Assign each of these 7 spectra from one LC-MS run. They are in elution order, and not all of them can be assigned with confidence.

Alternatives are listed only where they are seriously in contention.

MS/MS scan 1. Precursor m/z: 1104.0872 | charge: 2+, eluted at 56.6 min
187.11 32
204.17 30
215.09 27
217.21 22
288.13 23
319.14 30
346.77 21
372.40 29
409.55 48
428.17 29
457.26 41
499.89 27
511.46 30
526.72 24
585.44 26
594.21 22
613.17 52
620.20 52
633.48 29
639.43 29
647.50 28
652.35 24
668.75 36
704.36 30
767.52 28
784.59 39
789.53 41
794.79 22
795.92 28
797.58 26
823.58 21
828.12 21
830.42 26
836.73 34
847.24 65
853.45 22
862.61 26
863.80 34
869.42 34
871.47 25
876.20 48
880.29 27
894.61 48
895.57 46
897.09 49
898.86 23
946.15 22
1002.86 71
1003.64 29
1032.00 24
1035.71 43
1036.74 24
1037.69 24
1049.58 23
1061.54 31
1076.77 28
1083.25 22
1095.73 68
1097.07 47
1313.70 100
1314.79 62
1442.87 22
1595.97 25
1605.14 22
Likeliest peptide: MLTYEKKPDSAIAEIVVDGK (probable, 90%)
Formula: C98H163N23O32S | Precursor error: +2.0 ppm | Bonds covered: 5 of 19 | Residues whose order the peaks leave open: M1-K7, P8-I12, A13-E14, I15-V17, G19-K20
What each peak is:
187.11 32 <?>
204.17 30 <y2>
215.09 27 <?>
217.21 22 <a2>
288.13 23 <?>
319.14 30 <y3>
346.77 21 <?>
372.40 29 <?>
409.55 48 <?>
428.17 29 <?>
457.26 41 <?>
499.89 27 <?>
511.46 30 <?>
526.72 24 <?>
585.44 26 <?>
594.21 22 <?>
613.17 52 <?>
620.20 52 <b5-H2O>
633.48 29 <?>
639.43 29 <?>
647.50 28 <?>
652.35 24 <?>
668.75 36 <?>
704.36 30 <?>
767.52 28 <?>
784.59 39 <?>
789.53 41 <b14 2+>
794.79 22 <?>
795.92 28 <?>
797.58 26 <?>
823.58 21 <?>
828.12 21 <?>
830.42 26 <y8>
836.73 34 <?>
847.24 65 <?>
853.45 22 <?>
862.61 26 <?>
863.80 34 <?>
869.42 34 <?>
871.47 25 <?>
876.20 48 <?>
880.29 27 <?>
894.61 48 <b7>
895.57 46 <?>
897.09 49 <?>
898.86 23 <?>
946.15 22 <?>
1002.86 71 <b18 2+>
1003.64 29 <?>
1032.00 24 <?>
1035.71 43 <?>
1036.74 24 <?>
1037.69 24 <?>
1049.58 23 <?>
1061.54 31 <?>
1076.77 28 <?>
1083.25 22 <?>
1095.73 68 <?>
1097.07 47 <?>
1313.70 100 <y13>
1314.79 62 <y13 isotope>
1442.87 22 <?>
1595.97 25 <?>
1605.14 22 <?>

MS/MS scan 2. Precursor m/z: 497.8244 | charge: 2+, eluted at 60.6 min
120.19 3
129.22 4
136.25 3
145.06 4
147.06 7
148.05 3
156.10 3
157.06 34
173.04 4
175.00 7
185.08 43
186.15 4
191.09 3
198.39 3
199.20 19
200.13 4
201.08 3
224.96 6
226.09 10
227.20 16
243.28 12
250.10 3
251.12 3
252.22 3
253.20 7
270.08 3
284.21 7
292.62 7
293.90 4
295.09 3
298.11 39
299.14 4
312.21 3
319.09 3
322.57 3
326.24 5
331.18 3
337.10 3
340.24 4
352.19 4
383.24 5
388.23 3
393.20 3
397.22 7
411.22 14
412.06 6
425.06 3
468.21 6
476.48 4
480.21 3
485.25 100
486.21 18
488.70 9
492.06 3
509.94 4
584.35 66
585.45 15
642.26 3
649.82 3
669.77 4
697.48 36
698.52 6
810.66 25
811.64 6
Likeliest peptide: ALLIVPGGVR (confident, 99%)
Formula: C46H83N13O11 | Precursor error: +0.7 ppm | Bonds covered: 7 of 9 | Residues whose order the peaks leave open: A1-L2, G8-V9
What each peak is:
120.19 3 <?>
129.22 4 <?>
136.25 3 <?>
145.06 4 <?>
147.06 7 <?>
148.05 3 <?>
156.10 3 <?>
157.06 34 <a2>
173.04 4 <?>
175.00 7 <y1>
185.08 43 <b2>
186.15 4 <?>
191.09 3 <?>
198.39 3 <?>
199.20 19 <?>
200.13 4 <?>
201.08 3 <?>
224.96 6 <?>
226.09 10 <?>
227.20 16 <?>
243.28 12 <y5 2+>
250.10 3 <?>
251.12 3 <?>
252.22 3 <?>
253.20 7 <?>
270.08 3 <a3>
284.21 7 <?>
292.62 7 <?>
293.90 4 <?>
295.09 3 <?>
298.11 39 <b3>
299.14 4 <?>
312.21 3 <?>
319.09 3 <?>
322.57 3 <?>
326.24 5 <?>
331.18 3 <y3>
337.10 3 <?>
340.24 4 <?>
352.19 4 <?>
383.24 5 <a4>
388.23 3 <y4>
393.20 3 <b4-H2O>
397.22 7 <?>
411.22 14 <b4>
412.06 6 <?>
425.06 3 <?>
468.21 6 <y5-NH3>
476.48 4 <?>
480.21 3 <?>
485.25 100 <y5>
486.21 18 <y5 isotope>
488.70 9 <p-H2O 2+>
492.06 3 <?>
509.94 4 <?>
584.35 66 <y6>
585.45 15 <y6 isotope>
642.26 3 <?>
649.82 3 <?>
669.77 4 <?>
697.48 36 <y7>
698.52 6 <y7 isotope>
810.66 25 <y8>
811.64 6 <y8 isotope>

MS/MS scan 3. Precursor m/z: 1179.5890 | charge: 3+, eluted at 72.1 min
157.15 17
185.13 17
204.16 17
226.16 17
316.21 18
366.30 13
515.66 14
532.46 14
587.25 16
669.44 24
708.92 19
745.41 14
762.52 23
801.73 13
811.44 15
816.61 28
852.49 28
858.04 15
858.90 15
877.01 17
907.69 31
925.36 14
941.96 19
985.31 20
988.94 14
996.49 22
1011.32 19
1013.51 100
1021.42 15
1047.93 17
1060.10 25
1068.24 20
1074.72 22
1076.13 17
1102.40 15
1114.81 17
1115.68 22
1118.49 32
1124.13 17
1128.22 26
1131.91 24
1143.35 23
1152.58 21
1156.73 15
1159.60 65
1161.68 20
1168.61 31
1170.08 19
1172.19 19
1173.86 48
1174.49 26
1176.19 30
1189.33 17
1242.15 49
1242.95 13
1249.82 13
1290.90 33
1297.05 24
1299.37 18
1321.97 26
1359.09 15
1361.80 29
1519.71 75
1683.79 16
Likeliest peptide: IALSDPEGSALHAYYSTGTLKAEGSSITEGIGQGR (probable, 90%)
Formula: C152H242N42O55 | Precursor error: +0.6 ppm | Bonds covered: 10 of 34 | Residues whose order the peaks leave open: I1-A2, L3-D5, P6-L11, H12-L20, G24-I27, T28-E29, G30-G32, Q33-R35
What each peak is:
157.15 17 <a2 or y1-H2O>
185.13 17 <b2>
204.16 17 <?>
226.16 17 <?>
316.21 18 <?>
366.30 13 <?>
515.66 14 <?>
532.46 14 <?>
587.25 16 <y6>
669.44 24 <?>
708.92 19 <?>
745.41 14 <y15 2+>
762.52 23 <?>
801.73 13 <?>
811.44 15 <?>
816.61 28 <?>
852.49 28 <y17 2+ or b9-H2O>
858.04 15 <?>
858.90 15 <?>
877.01 17 <?>
907.69 31 <b27 3+>
925.36 14 <?>
941.96 19 <?>
985.31 20 <?>
988.94 14 <?>
996.49 22 <?>
1011.32 19 <?>
1013.51 100 <y30 3+>
1021.42 15 <?>
1047.93 17 <?>
1060.10 25 <b32 3+>
1068.24 20 <?>
1074.72 22 <?>
1076.13 17 <?>
1102.40 15 <?>
1114.81 17 <?>
1115.68 22 <?>
1118.49 32 <y33 3+>
1124.13 17 <b22 2+>
1128.22 26 <?>
1131.91 24 <?>
1143.35 23 <?>
1152.58 21 <?>
1156.73 15 <?>
1159.60 65 <?>
1161.68 20 <y12>
1168.61 31 <?>
1170.08 19 <?>
1172.19 19 <?>
1173.86 48 <?>
1174.49 26 <?>
1176.19 30 <?>
1189.33 17 <?>
1242.15 49 <y24 2+>
1242.95 13 <?>
1249.82 13 <?>
1290.90 33 <y13>
1297.05 24 <?>
1299.37 18 <?>
1321.97 26 <?>
1359.09 15 <?>
1361.80 29 <y14>
1519.71 75 <y30 2+>
1683.79 16 <?>

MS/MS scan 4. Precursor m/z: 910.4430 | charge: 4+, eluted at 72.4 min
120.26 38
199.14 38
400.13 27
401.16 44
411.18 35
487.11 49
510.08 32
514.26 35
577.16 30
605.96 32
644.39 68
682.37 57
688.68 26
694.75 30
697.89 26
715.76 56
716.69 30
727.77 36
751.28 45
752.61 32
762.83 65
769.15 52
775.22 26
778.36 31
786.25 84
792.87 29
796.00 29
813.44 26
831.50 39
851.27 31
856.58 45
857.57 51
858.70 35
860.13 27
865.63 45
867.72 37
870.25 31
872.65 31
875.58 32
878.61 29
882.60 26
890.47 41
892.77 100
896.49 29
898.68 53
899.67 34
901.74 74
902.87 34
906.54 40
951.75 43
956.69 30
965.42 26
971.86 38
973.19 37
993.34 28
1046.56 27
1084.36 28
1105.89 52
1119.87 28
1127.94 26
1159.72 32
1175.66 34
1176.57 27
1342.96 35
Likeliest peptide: GQM(ox)LPFEPMDHRPLLGSTGEPTFGAVAAANNSGPR (possible, 50%); or GQMLPFEPM(ox)DHRPLLGSTGEPTFGAVAAANNSGPR (possible, 40%)
The doubt is over which residue is modified.
What each peak is, assuming the first:
120.26 38 <imm. F>
199.14 38 <?>
400.13 27 <?>
401.16 44 <?>
411.18 35 <?>
487.11 49 <?>
510.08 32 <?>
514.26 35 <?>
577.16 30 <?>
605.96 32 <?>
644.39 68 <y6>
682.37 57 <?>
688.68 26 <?>
694.75 30 <b19 3+>
697.89 26 <?>
715.76 56 <?>
716.69 30 <?>
727.77 36 <?>
751.28 45 <?>
752.61 32 <?>
762.83 65 <?>
769.15 52 <?>
775.22 26 <?>
778.36 31 <?>
786.25 84 <y8>
792.87 29 <?>
796.00 29 <?>
813.44 26 <?>
831.50 39 <?>
851.27 31 <?>
856.58 45 <?>
857.57 51 <y9>
858.70 35 <y9 isotope>
860.13 27 <?>
865.63 45 <?>
867.72 37 <?>
870.25 31 <?>
872.65 31 <?>
875.58 32 <?>
878.61 29 <?>
882.60 26 <?>
890.47 41 <?>
892.77 100 <?>
896.49 29 <?>
898.68 53 <?>
899.67 34 <?>
901.74 74 <?>
902.87 34 <?>
906.54 40 <?>
951.75 43 <?>
956.69 30 <y10>
965.42 26 <?>
971.86 38 <?>
973.19 37 <?>
993.34 28 <?>
1046.56 27 <?>
1084.36 28 <?>
1105.89 52 <b20 2+>
1119.87 28 <?>
1127.94 26 <?>
1159.72 32 <?>
1175.66 34 <?>
1176.57 27 <?>
1342.96 35 <?>

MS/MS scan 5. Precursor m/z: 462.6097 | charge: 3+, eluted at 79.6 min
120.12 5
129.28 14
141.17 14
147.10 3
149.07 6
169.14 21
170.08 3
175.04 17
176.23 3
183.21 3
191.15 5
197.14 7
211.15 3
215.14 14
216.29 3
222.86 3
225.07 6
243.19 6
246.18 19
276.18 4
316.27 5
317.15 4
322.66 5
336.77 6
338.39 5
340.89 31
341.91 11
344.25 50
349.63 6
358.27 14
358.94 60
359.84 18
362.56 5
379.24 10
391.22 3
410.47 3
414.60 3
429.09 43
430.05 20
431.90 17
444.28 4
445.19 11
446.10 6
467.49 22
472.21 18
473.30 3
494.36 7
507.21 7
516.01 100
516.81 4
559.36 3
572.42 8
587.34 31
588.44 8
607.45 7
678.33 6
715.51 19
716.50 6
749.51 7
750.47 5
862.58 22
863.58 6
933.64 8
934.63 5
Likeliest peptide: ELLPAFKDLLAR (confident, 99%)
Formula: C65H108N16O17 | Precursor error: -0.4 ppm | Bonds covered: 9 of 11 | Residues whose order the peaks leave open: E1-L2
What each peak is:
120.12 5 <imm. F>
129.28 14 <?>
141.17 14 <?>
147.10 3 <?>
149.07 6 <?>
169.14 21 <?>
170.08 3 <?>
175.04 17 <y1>
176.23 3 <?>
183.21 3 <?>
191.15 5 <?>
197.14 7 <?>
211.15 3 <?>
215.14 14 <a2>
216.29 3 <?>
222.86 3 <?>
225.07 6 <?>
243.19 6 <b2>
246.18 19 <y2>
276.18 4 <?>
316.27 5 <?>
317.15 4 <?>
322.66 5 <?>
336.77 6 <?>
338.39 5 <?>
340.89 31 <?>
341.91 11 <?>
344.25 50 <y9 3+>
349.63 6 <?>
358.27 14 <y6 2+>
358.94 60 <?>
359.84 18 <?>
362.56 5 <?>
379.24 10 <?>
391.22 3 <?>
410.47 3 <?>
414.60 3 <?>
429.09 43 <?>
430.05 20 <?>
431.90 17 <y7 2+>
444.28 4 <?>
445.19 11 <?>
446.10 6 <?>
467.49 22 <y8 2+>
472.21 18 <y4>
473.30 3 <y4 isotope>
494.36 7 <?>
507.21 7 <?>
516.01 100 <y9 2+>
516.81 4 <?>
559.36 3 <?>
572.42 8 <y10 2+>
587.34 31 <y5>
588.44 8 <y5 isotope>
607.45 7 <?>
678.33 6 <?>
715.51 19 <y6>
716.50 6 <y6 isotope>
749.51 7 <?>
750.47 5 <?>
862.58 22 <y7>
863.58 6 <y7 isotope>
933.64 8 <y8>
934.63 5 <y8 isotope>

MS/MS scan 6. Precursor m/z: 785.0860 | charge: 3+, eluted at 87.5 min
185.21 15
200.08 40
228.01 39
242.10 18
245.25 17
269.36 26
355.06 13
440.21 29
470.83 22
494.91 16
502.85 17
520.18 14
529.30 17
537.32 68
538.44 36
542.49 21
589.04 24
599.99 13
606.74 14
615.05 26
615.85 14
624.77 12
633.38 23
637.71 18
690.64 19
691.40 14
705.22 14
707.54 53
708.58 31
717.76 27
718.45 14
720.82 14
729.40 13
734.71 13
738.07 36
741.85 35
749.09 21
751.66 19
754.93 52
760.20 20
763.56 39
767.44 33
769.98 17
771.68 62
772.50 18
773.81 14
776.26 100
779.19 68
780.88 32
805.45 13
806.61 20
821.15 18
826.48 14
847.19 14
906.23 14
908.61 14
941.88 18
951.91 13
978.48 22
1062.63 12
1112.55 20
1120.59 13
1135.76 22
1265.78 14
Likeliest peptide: NLDEAGIVYIGAEVHAGDILVGK (confident, 99%)
Formula: C105H169N27O34 | Precursor error: +1.5 ppm | Bonds covered: 7 of 22 | Source protein: DNA-directed RNA polymerase subunit beta (rpoB, A9W8N8) | Residues whose order the peaks leave open: N1-L2, D3-E4, G6-I7, Y9-I10, G11-D18, I19-K23
What each peak is:
185.21 15 <?>
200.08 40 <a2>
228.01 39 <b2>
242.10 18 <?>
245.25 17 <?>
269.36 26 <?>
355.06 13 <?>
440.21 29 <?>
470.83 22 <?>
494.91 16 <?>
502.85 17 <?>
520.18 14 <?>
529.30 17 <y5>
537.32 68 <?>
538.44 36 <?>
542.49 21 <?>
589.04 24 <?>
599.99 13 <?>
606.74 14 <?>
615.05 26 <?>
615.85 14 <?>
624.77 12 <?>
633.38 23 <y13 2+>
637.71 18 <?>
690.64 19 <?>
691.40 14 <?>
705.22 14 <?>
707.54 53 <?>
708.58 31 <?>
717.76 27 <?>
718.45 14 <?>
720.82 14 <?>
729.40 13 <?>
734.71 13 <?>
738.07 36 <?>
741.85 35 <?>
749.09 21 <?>
751.66 19 <?>
754.93 52 <?>
760.20 20 <?>
763.56 39 <?>
767.44 33 <?>
769.98 17 <?>
771.68 62 <y15 2+>
772.50 18 <?>
773.81 14 <?>
776.26 100 <?>
779.19 68 <p-H2O 3+>
780.88 32 <?>
805.45 13 <?>
806.61 20 <?>
821.15 18 <y16 2+>
826.48 14 <?>
847.19 14 <?>
906.23 14 <y18 2+>
908.61 14 <?>
941.88 18 <y19 2+>
951.91 13 <?>
978.48 22 <?>
1062.63 12 <?>
1112.55 20 <?>
1120.59 13 <y22 2+ or y11-NH3>
1135.76 22 <?>
1265.78 14 <y13>

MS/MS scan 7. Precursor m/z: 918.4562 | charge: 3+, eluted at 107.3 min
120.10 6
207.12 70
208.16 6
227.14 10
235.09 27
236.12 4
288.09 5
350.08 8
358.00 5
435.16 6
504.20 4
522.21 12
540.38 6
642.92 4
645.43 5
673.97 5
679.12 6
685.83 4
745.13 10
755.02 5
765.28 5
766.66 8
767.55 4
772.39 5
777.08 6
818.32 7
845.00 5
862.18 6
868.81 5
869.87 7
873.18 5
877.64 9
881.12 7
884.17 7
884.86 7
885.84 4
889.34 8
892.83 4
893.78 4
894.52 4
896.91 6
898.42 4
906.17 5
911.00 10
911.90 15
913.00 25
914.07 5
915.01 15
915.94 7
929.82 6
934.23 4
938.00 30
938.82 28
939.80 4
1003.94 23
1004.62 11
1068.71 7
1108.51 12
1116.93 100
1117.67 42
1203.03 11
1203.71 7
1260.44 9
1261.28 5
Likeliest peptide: SFDGDPEMPLLWYLRDELGLTGTK (probable, 90%)
Formula: C125H189N29O39S | Precursor error: +1.8 ppm | Bonds covered: 9 of 23 | Residues whose order the peaks leave open: S1-F2, G4-D5, P6-E7, L10-R15, E17-G19, L20-K24
What each peak is:
120.10 6 <imm. F>
207.12 70 <a2>
208.16 6 <?>
227.14 10 <?>
235.09 27 <b2>
236.12 4 <?>
288.09 5 <?>
350.08 8 <b3>
358.00 5 <?>
435.16 6 <?>
504.20 4 <b5-H2O>
522.21 12 <b5>
540.38 6 <?>
642.92 4 <?>
645.43 5 <?>
673.97 5 <?>
679.12 6 <?>
685.83 4 <b12-H2O 2+>
745.13 10 <y19 3+>
755.02 5 <?>
765.28 5 <?>
766.66 8 <?>
767.55 4 <?>
772.39 5 <?>
777.08 6 <?>
818.32 7 <y8>
845.00 5 <?>
862.18 6 <?>
868.81 5 <?>
869.87 7 <?>
873.18 5 <?>
877.64 9 <?>
881.12 7 <?>
884.17 7 <?>
884.86 7 <?>
885.84 4 <?>
889.34 8 <y15 2+>
892.83 4 <?>
893.78 4 <?>
894.52 4 <?>
896.91 6 <?>
898.42 4 <?>
906.17 5 <?>
911.00 10 <b15 2+>
911.90 15 <?>
913.00 25 <?>
914.07 5 <?>
915.01 15 <?>
915.94 7 <?>
929.82 6 <?>
934.23 4 <?>
938.00 30 <y16 2+>
938.82 28 <?>
939.80 4 <?>
1003.94 23 <y17 2+>
1004.62 11 <?>
1068.71 7 <?>
1108.51 12 <?>
1116.93 100 <y19 2+>
1117.67 42 <b19 2+>
1203.03 11 <y21 2+>
1203.71 7 <?>
1260.44 9 <y22 2+>
1261.28 5 <?>

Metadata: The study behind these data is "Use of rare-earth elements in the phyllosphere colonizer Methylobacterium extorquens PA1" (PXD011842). The sample was prepared from Methylorubrum extorquens PA1. Sample details: strain: PA1; material: bacterial cells; setting: in planta (Arabidopsis thaliana phyllosphere). Enzyme used for proteolysis: trypsin. The peptide ions were fragmented by HCD; the mass spectrometer was Orbitrap Fusion. MS2 resolution: low (0.5 m/z tolerance).